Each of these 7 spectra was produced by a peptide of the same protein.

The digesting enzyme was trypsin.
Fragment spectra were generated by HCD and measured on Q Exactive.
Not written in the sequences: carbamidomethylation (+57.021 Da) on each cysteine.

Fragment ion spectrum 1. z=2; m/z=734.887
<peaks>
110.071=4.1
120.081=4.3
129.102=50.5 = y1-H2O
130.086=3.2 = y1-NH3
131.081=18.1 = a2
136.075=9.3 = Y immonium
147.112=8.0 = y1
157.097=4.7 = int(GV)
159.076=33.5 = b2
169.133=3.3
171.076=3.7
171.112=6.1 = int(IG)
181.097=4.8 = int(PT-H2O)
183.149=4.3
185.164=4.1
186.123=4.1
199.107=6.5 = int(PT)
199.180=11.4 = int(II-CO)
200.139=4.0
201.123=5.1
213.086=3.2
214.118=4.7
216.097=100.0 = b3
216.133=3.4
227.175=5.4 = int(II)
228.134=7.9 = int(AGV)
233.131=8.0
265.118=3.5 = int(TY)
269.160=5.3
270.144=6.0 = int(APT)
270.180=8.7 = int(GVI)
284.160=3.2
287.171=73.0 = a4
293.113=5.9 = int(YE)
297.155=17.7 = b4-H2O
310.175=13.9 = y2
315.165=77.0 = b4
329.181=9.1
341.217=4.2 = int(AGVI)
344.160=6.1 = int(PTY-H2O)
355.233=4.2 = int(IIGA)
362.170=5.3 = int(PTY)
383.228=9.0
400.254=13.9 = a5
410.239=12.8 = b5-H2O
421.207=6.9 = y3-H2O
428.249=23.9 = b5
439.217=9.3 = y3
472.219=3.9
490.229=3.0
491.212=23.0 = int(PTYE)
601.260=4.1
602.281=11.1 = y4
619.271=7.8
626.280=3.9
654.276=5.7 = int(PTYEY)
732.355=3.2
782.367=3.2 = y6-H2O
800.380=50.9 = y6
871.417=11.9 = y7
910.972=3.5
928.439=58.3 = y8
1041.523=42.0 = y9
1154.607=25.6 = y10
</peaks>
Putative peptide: SAGVIIGAPTYEYK (very high)

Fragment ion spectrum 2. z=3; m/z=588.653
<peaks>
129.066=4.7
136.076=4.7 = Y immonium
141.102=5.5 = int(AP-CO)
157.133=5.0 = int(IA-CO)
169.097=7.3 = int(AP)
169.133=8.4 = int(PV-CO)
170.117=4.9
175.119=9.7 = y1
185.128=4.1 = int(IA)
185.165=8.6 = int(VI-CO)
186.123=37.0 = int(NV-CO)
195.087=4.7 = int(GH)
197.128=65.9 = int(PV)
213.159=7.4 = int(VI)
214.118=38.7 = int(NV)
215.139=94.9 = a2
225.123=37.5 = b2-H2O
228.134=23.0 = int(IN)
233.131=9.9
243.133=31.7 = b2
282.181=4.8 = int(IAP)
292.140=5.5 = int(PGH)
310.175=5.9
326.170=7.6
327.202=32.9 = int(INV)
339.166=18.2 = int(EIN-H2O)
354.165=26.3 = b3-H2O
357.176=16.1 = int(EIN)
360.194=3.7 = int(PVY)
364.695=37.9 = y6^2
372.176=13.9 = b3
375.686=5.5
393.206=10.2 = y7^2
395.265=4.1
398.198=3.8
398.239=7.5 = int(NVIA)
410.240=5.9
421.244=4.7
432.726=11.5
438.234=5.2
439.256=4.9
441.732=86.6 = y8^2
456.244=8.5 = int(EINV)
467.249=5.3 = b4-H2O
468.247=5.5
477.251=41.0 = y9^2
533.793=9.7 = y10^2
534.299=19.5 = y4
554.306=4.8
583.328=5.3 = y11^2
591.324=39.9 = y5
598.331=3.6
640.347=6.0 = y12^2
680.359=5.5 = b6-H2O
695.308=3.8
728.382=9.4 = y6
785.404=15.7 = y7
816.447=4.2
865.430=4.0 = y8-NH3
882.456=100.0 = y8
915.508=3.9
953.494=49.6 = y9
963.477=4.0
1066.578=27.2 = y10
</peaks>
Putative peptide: ELEINVIAPGHGPVYR (very high)

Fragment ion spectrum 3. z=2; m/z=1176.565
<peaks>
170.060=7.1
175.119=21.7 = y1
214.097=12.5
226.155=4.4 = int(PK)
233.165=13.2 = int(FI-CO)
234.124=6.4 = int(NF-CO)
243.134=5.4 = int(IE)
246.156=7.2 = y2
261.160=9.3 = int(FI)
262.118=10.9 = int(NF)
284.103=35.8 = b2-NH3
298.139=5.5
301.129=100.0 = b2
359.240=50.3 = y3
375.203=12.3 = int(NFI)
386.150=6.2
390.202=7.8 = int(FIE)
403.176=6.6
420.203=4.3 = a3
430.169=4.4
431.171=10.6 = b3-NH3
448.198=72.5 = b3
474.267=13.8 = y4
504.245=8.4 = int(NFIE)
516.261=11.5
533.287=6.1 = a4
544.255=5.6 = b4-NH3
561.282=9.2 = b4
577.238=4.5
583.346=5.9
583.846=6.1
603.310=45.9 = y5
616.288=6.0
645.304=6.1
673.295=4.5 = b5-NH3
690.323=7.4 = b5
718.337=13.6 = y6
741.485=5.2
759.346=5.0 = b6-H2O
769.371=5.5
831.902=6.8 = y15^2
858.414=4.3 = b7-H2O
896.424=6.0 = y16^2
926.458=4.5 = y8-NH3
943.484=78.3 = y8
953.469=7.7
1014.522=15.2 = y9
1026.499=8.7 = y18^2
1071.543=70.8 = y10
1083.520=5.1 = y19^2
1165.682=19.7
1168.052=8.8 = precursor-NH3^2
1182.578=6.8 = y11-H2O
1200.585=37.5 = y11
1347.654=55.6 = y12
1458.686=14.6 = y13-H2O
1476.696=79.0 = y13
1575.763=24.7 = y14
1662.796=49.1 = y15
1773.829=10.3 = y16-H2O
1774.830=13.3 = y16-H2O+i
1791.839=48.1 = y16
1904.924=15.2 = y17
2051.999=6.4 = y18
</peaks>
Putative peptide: WNFIESVEFEGAPKDEDLAR (very high)

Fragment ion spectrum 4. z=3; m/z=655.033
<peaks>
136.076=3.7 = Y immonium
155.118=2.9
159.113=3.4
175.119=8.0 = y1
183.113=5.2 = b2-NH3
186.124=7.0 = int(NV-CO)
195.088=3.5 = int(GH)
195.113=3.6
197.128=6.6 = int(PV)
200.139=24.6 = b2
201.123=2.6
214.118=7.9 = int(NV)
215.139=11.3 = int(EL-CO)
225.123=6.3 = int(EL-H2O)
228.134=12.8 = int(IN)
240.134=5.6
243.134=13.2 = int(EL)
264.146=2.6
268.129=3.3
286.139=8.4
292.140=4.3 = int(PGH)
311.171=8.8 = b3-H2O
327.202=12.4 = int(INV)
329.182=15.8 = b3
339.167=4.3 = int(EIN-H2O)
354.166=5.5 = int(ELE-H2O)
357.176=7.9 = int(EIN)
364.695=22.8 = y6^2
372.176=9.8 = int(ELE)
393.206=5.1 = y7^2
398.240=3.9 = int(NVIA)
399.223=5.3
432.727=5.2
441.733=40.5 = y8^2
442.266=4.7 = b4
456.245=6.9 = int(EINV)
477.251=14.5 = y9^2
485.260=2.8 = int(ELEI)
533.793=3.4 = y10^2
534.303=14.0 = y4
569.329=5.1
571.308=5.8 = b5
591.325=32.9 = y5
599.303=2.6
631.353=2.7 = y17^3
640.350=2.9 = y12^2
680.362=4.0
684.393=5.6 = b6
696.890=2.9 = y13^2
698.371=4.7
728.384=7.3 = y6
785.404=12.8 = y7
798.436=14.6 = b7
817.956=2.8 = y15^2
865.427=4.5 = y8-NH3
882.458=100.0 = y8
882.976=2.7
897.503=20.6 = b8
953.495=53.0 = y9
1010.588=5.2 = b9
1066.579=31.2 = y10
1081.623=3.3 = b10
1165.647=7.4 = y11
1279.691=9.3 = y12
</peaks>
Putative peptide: AKELEINVIAPGHGPVYR (very high)

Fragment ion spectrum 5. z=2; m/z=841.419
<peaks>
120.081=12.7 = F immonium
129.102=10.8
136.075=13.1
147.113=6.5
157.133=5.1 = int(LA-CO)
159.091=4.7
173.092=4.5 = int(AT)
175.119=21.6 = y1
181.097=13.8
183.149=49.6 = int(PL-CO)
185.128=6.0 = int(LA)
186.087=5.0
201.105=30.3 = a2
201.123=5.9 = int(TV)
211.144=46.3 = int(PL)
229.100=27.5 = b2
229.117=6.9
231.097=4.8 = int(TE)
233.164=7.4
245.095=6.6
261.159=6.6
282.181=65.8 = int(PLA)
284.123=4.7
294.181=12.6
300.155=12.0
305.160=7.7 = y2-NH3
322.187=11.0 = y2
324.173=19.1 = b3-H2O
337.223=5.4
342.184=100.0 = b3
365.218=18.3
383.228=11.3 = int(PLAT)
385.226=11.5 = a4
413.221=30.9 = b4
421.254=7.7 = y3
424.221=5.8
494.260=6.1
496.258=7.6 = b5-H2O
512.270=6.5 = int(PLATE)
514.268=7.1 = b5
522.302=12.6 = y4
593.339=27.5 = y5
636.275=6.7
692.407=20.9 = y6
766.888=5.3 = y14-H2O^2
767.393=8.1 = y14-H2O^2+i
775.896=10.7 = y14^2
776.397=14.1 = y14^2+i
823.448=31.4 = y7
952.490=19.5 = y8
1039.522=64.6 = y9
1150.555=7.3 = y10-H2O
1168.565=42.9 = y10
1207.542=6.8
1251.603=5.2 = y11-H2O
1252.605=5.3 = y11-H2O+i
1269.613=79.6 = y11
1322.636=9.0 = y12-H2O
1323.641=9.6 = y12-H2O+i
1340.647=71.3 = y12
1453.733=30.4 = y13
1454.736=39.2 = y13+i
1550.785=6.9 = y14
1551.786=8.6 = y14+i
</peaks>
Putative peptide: MPLATESEMVATVFR (very high)

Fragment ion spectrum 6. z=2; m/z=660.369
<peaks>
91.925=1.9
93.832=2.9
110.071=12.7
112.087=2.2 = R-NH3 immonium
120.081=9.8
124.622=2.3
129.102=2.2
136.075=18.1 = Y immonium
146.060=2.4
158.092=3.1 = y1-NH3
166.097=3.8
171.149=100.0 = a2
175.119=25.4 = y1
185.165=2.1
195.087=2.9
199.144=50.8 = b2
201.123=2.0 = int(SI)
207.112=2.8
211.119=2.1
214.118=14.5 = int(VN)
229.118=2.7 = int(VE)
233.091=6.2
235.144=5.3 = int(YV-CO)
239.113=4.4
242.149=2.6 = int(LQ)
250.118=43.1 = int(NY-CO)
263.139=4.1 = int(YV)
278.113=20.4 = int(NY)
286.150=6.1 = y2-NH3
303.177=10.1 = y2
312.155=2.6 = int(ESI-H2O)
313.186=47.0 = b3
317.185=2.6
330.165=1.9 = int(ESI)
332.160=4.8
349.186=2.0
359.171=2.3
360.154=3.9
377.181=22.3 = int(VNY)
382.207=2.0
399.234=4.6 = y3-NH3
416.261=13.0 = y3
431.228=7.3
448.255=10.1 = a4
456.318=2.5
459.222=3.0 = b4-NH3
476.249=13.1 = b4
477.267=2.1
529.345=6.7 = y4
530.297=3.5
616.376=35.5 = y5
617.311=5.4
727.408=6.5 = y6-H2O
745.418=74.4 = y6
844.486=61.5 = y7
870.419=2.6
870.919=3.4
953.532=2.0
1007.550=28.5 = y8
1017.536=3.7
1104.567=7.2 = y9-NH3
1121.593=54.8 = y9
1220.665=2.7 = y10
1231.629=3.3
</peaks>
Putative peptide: VVNYVESILQR (very high)

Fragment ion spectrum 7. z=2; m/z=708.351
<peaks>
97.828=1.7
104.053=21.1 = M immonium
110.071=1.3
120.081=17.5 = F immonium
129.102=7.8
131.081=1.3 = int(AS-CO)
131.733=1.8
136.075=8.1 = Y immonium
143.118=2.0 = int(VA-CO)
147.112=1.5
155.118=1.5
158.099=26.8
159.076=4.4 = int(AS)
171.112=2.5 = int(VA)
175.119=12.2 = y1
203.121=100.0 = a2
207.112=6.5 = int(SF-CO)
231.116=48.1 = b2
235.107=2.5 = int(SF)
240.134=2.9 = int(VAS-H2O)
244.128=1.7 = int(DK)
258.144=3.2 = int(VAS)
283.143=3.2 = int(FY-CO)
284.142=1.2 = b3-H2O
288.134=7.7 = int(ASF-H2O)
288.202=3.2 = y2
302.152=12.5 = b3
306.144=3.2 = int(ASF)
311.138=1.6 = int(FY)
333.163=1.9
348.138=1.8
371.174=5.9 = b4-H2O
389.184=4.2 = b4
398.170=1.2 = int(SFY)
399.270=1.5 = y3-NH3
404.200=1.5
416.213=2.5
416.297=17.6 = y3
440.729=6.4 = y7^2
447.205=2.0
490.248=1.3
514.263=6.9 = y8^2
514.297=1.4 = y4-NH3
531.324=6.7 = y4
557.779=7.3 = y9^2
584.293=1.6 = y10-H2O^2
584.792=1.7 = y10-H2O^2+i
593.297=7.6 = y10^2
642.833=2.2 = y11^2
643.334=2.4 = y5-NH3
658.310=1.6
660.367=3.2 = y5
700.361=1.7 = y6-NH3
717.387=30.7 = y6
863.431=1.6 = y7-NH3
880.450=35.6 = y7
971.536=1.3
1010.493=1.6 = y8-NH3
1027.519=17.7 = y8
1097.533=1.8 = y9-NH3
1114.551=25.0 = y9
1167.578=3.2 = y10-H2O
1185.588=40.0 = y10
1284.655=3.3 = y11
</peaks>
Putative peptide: MVASFYGEDKIR (very high)

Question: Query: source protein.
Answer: Beta-lactamase domain protein (Cthe_1485, A3DFI5, Acetivibrio thermocellus).

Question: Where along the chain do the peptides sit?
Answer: MVASFYGEDKIR (121-132), AKELEINVIAPGHGPVYR (227-244), ELEINVIAPGHGPVYR (229-244), VVNYVESILQR (283-293), MPLATESEMVATVFR (303-317), SAGVIIGAPTYEYK (318-331), WNFIESVEFEGAPKDEDLAR (380-399).

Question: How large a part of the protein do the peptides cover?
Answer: 90 of the 417 residues, or 22%.